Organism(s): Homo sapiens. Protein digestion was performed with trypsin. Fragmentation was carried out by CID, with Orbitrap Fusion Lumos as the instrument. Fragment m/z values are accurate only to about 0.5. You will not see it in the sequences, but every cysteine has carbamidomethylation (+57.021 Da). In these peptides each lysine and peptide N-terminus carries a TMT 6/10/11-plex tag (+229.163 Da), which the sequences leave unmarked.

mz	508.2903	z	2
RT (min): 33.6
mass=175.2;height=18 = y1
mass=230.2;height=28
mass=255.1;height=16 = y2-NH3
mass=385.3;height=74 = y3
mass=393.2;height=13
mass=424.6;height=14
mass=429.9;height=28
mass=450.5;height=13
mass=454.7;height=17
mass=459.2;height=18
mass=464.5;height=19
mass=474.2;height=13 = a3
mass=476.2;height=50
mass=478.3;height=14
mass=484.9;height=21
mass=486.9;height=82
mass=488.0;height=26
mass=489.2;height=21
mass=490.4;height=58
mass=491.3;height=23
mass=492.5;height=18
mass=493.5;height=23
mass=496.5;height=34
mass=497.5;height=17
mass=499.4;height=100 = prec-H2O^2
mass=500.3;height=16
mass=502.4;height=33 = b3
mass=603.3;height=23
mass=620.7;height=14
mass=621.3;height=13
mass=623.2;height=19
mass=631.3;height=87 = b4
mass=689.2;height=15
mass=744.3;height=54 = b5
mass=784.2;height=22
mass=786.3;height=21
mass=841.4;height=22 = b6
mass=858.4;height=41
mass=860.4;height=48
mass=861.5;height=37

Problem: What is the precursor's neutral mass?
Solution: 1014.566 Da, where the mass equals 2 times (m/z − 1.00728).

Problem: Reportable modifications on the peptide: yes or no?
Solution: No modification to report.

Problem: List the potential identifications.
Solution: GSQELPR, very likely, 85%

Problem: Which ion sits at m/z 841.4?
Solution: m/z 841.4 represents b6, namely the first 6 residues (GSQELP), charge 1+.

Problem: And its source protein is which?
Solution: Immunoglobulin alpha-2 heavy chain (P0DOX2), residues 369 to 375 (shared; other genes: 3).

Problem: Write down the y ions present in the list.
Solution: y1 and y3.